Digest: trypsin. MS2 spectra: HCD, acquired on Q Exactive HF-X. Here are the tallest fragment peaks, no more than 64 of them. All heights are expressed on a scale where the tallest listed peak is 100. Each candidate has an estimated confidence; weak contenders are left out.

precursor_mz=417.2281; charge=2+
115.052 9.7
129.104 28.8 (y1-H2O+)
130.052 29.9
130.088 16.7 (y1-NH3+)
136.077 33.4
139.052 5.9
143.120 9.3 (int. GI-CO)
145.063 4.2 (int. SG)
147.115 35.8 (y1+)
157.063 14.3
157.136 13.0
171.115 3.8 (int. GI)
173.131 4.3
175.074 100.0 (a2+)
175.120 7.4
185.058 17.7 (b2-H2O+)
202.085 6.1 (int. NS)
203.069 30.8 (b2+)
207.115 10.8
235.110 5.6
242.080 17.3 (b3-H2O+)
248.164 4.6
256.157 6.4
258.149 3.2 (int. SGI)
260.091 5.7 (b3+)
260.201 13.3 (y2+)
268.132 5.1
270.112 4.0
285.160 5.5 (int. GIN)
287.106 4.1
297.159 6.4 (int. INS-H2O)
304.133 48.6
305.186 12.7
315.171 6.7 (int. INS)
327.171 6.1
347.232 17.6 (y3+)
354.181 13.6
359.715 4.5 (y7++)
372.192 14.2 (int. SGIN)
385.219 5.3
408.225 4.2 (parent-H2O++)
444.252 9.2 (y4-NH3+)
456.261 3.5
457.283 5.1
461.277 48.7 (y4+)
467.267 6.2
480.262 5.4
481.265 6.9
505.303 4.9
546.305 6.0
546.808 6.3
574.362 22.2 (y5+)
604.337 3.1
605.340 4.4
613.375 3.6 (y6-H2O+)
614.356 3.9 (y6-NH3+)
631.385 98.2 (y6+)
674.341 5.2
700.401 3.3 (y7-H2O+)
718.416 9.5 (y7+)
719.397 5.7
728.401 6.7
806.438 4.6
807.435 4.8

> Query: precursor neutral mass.
Multiplying (m/z − 1.00728) by 2 gives a neutral mass of 832.442 Da.

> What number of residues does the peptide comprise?
The peptide is 8 residues long.

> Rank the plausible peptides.
DSGINSIK
Posterior probability: 0.99

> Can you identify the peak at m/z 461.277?
Assignment for m/z 461.277: y4+, i.e. the last 4 residues (NSIK), charge 1+.

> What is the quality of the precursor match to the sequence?
The error is +15.1 ppm, given a calculated m/z of 417.2218.

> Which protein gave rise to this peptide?
Transporter substrate-binding domain-containing protein (KII88_05370, A0AB35FZY6, Leuconostoc gelidum), residues 151 to 158; number of other genes with the same peptide: 1.

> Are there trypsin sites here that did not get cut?
Missed cleavages: none.